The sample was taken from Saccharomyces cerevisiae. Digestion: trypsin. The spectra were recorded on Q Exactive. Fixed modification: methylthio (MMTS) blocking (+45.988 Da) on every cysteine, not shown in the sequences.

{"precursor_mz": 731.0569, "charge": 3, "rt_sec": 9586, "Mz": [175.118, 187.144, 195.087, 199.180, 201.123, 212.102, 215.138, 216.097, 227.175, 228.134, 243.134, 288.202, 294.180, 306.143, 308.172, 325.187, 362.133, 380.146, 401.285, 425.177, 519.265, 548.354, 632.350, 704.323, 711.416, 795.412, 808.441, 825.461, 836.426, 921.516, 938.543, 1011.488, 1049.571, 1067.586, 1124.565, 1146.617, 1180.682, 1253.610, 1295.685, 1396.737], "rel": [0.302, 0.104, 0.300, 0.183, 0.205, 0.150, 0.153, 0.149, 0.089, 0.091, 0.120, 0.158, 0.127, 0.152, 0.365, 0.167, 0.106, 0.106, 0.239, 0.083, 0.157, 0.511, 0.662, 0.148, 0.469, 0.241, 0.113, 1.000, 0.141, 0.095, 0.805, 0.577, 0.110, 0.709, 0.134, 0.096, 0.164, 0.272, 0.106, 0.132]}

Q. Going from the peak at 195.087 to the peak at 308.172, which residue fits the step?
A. The interval measures 113.085 and matches leucine or isoleucine (L/I), residue mass 113.084.

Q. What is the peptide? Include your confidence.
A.
* GHLPNIYTDIEINYFLLR - 0.99

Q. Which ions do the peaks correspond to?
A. 825.461 -> y6; 938.543 -> y7; 1067.586 -> y8; 632.350 -> b6; 1011.488 -> b9; 548.354 -> y4; 711.416 -> y5; 308.172 -> b3; 175.118 -> y1; 195.087 -> b2; 1253.610 -> b11; 795.412 -> b7; 401.285 -> y3; 199.180 -> int LL-CO; 325.187 -> int LPN; 288.202 -> y2; 519.265 -> b5; 215.138 -> int IE-CO; 212.102 -> int PN; 704.323 -> int PNIYTD; 1124.565 -> b10; 1396.737 -> y11; 243.134 -> int IE; 808.441 -> y6-NH3; 1049.571 -> y8-H2O; 362.133 -> int YTD-H2O; 380.146 -> int YTD; 1295.685 -> y10; 921.516 -> y7-NH3; 228.134 -> int NI; 227.175 -> int LL

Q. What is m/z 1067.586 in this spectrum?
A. You are looking at y8 at m/z 1067.586, which corresponds to the last 8 residues (EINYFLLR), charge 1+.